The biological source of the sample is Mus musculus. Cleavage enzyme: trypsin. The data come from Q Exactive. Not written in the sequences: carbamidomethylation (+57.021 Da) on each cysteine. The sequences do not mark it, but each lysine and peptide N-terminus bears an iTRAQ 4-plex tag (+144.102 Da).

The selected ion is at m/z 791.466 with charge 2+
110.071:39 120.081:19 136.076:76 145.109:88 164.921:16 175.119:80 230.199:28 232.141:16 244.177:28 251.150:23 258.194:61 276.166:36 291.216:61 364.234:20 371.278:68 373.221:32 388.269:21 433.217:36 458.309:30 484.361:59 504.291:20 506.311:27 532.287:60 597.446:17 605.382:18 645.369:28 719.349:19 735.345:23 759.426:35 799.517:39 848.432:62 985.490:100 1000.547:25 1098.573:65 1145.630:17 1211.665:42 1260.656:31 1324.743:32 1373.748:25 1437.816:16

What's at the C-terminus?
Arginine, R.

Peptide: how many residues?
Number of residues: 12.

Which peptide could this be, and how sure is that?
LIILHLMAQETR
Confidence: very high, 99%

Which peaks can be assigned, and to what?
ion	m/z
H immonium	110.071
whole tag	145.109
y1	175.119
a1	230.199
internal-LH	251.150
b1	258.194
y2	276.166
internal-ILH	364.234
b2	371.278
b3	484.361
b4	597.446
b10-NH3++	645.369
y6	735.345
y7	848.432
y8	985.490
y9	1098.573
y10	1211.665
y11	1324.743

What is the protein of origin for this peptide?
IQ motif containing F4 (Iqcf4, Q6P8Y2), residues 114 to 125.

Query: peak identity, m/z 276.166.
The peak at m/z 276.166 is the ion y2, which here means the last 2 residues (TR), charge 1+.